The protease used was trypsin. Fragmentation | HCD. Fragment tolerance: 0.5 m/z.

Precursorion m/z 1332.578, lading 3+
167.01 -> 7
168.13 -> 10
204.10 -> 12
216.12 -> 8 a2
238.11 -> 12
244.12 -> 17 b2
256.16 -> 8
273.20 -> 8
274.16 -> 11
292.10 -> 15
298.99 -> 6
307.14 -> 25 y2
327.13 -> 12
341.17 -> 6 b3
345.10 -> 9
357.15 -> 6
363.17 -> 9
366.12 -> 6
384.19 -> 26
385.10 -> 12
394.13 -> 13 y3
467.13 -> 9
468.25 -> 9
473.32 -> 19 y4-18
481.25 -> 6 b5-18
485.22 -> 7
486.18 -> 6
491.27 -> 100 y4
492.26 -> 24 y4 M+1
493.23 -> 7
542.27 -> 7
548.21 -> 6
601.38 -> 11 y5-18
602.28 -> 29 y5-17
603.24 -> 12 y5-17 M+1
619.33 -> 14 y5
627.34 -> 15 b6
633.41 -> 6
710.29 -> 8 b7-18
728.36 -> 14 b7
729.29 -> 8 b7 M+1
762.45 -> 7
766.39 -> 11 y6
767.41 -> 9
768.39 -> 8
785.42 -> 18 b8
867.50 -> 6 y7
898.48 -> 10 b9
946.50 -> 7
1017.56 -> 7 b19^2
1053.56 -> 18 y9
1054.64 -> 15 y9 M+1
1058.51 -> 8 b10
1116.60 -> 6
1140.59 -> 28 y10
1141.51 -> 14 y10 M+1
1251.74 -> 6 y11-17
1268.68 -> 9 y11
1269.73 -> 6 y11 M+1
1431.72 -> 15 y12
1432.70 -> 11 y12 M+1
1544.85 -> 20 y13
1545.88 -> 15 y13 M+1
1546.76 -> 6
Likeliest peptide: (cam)-ADPSAQTGIC(cam)MAVEGDNC(cam)VFDGVIYQSGETFQPSC(cam)K - 70%; something else - 30%
Precursor neutral mass: 3994.712 Da